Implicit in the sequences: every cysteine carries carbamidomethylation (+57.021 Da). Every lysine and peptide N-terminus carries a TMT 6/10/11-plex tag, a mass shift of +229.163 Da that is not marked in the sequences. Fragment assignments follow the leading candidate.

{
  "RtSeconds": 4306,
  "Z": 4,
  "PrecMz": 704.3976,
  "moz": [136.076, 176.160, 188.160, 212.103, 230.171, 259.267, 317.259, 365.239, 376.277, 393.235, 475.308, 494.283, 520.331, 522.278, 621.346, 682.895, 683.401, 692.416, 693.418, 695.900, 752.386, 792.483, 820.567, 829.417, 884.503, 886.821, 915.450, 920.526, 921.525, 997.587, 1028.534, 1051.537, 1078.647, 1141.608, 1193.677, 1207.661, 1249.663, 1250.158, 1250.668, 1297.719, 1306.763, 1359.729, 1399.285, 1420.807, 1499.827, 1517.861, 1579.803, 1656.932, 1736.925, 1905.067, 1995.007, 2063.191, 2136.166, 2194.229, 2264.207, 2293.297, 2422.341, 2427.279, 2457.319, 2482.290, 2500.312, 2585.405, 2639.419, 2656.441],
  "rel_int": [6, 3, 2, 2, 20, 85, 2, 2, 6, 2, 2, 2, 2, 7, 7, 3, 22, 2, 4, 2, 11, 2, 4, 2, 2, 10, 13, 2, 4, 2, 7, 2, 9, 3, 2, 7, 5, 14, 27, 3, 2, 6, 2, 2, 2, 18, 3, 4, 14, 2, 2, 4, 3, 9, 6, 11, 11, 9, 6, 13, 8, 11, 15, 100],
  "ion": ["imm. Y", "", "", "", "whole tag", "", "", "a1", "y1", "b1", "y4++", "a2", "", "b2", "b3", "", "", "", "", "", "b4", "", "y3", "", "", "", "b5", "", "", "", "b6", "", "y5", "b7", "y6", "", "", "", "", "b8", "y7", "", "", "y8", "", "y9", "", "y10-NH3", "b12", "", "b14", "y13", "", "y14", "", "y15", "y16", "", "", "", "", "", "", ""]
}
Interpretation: YEVMYIIRPNIDEESKK - confident
Modifications: only the fixed ones
Elemental formula: C119[13C]12H211N26[15N]3O36S
Precursor mass error: +0.3 ppm
Protein's organism: Bacillus subtilis
Precursor neutral mass: 2813.561 Da

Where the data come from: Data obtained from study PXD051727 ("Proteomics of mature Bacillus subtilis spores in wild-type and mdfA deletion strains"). Species of origin: Bacillus subtilis PY79. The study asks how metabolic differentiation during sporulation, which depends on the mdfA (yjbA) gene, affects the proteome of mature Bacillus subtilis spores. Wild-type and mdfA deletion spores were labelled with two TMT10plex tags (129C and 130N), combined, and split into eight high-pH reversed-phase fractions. Conditions of this sample: strain: PY79; material: mature spores; extract: high pH reversed-phase peptide fraction; fraction: 5. The protein sample was treated with trypsin for digestion. Spectrometer: Orbitrap Fusion.